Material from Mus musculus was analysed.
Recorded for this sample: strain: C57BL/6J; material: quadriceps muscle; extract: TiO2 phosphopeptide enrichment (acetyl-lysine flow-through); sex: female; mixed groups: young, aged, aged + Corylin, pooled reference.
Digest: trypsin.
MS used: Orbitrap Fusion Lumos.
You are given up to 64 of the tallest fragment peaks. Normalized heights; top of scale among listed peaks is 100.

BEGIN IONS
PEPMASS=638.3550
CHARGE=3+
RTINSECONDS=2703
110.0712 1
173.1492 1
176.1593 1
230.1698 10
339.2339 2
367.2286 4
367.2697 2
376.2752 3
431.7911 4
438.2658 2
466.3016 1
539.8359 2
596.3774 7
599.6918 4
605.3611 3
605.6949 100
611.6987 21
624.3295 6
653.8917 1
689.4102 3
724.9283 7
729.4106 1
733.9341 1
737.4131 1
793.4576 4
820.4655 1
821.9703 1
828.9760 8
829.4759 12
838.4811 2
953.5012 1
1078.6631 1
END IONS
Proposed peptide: (tmt)-HAADIFS(ph)EK(tmt)K(tmt)
Match confidence: 99%
Elemental formula: C75[13C]12H141N17[15N]3O25P
Backbone bonds with an ion: 7 of 9
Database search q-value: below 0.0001
Source protein: Nebulin (Neb, A0A571BF58)
Position in protein: 4861-4870
Species: Mus musculus
Fragment annotation: prec-H3PO4(3+) at 605.6949, whole tag at 230.1698, y6-H3PO4(2+) at 596.3774, y9-H3PO4(2+) at 724.9283, b4 at 624.3295, b1 at 367.2286, y3(2+) at 431.7911, y8-H3PO4(2+) at 689.4102, y1 at 376.2752, b2 at 438.2658, y2(2+) at 367.2697, a1 at 339.2339, y5-H3PO4(2+) at 539.8359, y5-H3PO4 at 1078.6631, y4-H3PO4(2+) at 466.3016, H immonium at 110.0712, b5 at 737.4131, b7-H3PO4 at 953.5012, y7-H3PO4(2+) at 653.8917